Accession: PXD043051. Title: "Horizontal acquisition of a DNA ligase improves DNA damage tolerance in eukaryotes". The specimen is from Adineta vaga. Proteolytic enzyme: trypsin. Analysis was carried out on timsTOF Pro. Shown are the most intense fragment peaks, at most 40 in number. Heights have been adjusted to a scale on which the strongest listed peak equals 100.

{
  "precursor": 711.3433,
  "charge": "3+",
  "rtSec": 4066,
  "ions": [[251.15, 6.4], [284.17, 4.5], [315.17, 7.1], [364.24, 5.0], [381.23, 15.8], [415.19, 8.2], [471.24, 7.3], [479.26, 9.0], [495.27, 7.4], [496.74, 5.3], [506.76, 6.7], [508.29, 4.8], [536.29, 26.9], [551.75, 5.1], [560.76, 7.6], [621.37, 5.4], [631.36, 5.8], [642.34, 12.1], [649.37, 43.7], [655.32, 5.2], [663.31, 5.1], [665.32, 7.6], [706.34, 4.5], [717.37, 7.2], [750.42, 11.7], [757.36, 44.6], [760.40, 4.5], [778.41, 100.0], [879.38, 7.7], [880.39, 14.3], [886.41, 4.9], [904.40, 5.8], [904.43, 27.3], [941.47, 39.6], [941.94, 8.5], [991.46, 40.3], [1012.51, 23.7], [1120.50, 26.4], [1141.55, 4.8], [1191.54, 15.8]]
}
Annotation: [(251.15, "b(2)"), (284.17, "y(2)"), (364.24, "b(3)"), (381.23, "y(3)"), (415.19, "internal N(deam)GIE"), (471.24, "b(8)++"), (479.26, "b(4)"), (495.27, "y(4)"), (506.76, "b(9)++"), (508.29, "a(5)"), (536.29, "b(5)"), (551.75, "y(9)-H2O++"), (560.76, "y(9)++"), (621.37, "a(6)"), (631.36, "b(6)-H2O"), (642.34, "y(5)"), (649.37, "b(6)"), (750.42, "a(7)"), (757.36, "y(6)"), (760.40, "b(7)-H2O"), (778.41, "b(7)"), (886.41, "y(7)-H2O"), (904.43, "y(7)"), (941.47, "b(8)"), (991.46, "y(8)"), (1012.51, "b(9)"), (1120.50, "y(9)"), (1141.55, "b(10)"), (1191.54, "y(10)")]
Match: HLLN(deam)GIEYAESFDFNPHK (confidence 98%)
PTMs: deamidation on N4
Elemental formula: C98H138N24O30
Precursor mass error: +3.3 ppm
Explained intensity: 87%
Backbone bonds with an ion: 15 of 17
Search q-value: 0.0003
Precursor neutral mass: 2131.008 Da